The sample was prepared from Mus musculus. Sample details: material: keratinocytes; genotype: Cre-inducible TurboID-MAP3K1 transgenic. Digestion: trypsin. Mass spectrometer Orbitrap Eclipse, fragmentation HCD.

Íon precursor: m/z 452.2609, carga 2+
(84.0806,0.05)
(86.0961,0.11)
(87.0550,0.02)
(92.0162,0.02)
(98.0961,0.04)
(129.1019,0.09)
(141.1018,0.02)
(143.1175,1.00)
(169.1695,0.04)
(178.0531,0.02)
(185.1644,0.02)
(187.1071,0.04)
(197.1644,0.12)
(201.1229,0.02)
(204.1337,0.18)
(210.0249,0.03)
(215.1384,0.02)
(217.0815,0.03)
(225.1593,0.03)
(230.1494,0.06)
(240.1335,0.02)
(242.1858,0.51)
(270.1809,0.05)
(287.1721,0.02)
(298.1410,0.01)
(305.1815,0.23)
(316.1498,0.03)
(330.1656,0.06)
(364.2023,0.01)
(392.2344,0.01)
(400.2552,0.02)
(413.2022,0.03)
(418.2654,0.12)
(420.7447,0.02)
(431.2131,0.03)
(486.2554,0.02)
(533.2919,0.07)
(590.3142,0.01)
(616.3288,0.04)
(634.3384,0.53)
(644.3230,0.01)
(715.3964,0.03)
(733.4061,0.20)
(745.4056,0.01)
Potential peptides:
- [Carbamidomethyl]-IVESGTLK: probable
Molecular formula: C39H70N10O14 | Share of listed intensity explained: 71% | Backbone bonds with an ion: 4 of 7 | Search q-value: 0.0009 | Source protein: Proto-oncogene tyrosine-protein kinase ROS (Ros1, Q78DX7) | Species: Mus musculus | Precursor neutral mass: 902.507 Da | Order not shown by the fragments: E3-S4, G5-T6, L7-K8
Fragment matches:
(84.0806,0.05) K-NH3 immonium
(86.0961,0.11) L/I immonium
(87.0550,0.02) unassigned
(92.0162,0.02) unassigned
(98.0961,0.04) unassigned
(129.1019,0.09) y1-H2O+
(141.1018,0.02) unassigned
(143.1175,1.00) a1+
(169.1695,0.04) unassigned
(178.0531,0.02) unassigned
(185.1644,0.02) unassigned
(187.1071,0.04) unassigned
(197.1644,0.12) unassigned
(201.1229,0.02) y4-NH3++
(204.1337,0.18) unassigned
(210.0249,0.03) unassigned
(215.1384,0.02) internal TL
(217.0815,0.03) internal ES
(225.1593,0.03) unassigned
(230.1494,0.06) unassigned
(240.1335,0.02) unassigned
(242.1858,0.51) a2+
(270.1809,0.05) b2+
(287.1721,0.02) unassigned
(298.1410,0.01) internal VES-H2O
(305.1815,0.23) unassigned
(316.1498,0.03) internal VES
(330.1656,0.06) unassigned
(364.2023,0.01) unassigned
(392.2344,0.01) unassigned
(400.2552,0.02) y4-H2O+
(413.2022,0.03) unassigned
(418.2654,0.12) y4+
(420.7447,0.02) unassigned
(431.2131,0.03) unassigned
(486.2554,0.02) b4+
(533.2919,0.07) unassigned
(590.3142,0.01) unassigned
(616.3288,0.04) y6-H2O+
(634.3384,0.53) y6+
(644.3230,0.01) b6+
(715.3964,0.03) y7-H2O+
(733.4061,0.20) y7+
(745.4056,0.01) unassigned